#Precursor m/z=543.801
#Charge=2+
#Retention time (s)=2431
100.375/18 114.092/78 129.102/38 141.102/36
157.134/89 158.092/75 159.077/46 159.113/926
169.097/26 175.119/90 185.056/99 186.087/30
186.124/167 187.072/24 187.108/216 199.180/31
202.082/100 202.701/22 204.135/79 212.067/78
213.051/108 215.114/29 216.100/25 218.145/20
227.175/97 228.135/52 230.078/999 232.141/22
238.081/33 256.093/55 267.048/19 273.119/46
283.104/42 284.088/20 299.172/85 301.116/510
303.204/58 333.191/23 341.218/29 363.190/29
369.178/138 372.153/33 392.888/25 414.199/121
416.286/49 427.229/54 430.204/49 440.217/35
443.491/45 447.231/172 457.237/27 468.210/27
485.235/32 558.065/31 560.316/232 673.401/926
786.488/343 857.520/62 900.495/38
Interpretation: DNAILINTGR (near certain)
PTMs: none
Molecular formula: C45H79N15O16
Calculated monoisotopic mass: 1085.5829 Da
Cleavages seen: 8 of 9
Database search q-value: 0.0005
From protein: D-lactate dehydrogenase (HMPREF9195_01426, A0AA87NM46)
Precursor neutral mass: 1085.587 Da
Explained peaks:
mz,ion
158.092,y1-NH3
159.077,internal-TG
175.119,y1
186.087,internal-NA
199.180,internal-IL-CO
202.082,a2
212.067,b2-H2O
213.051,b2-NH3
215.114,y2-NH3
216.100,internal-NT
227.175,internal-IL
228.135,internal-IN
230.078,b2
232.141,y2
273.119,a3
283.104,b3-H2O
284.088,b3-NH3
299.172,internal-NAI
301.116,b3
333.191,y3
341.218,internal-LIN
414.199,b4
430.204,y4-NH3
447.231,y4
560.316,y5
673.401,y6
786.488,y7
857.520,y8

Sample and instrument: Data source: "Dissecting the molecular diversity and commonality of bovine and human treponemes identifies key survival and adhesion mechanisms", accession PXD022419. Sample conditions: material: cell pellet. The proteins underwent trypsin digestion. The mass spectrometer was Q Exactive.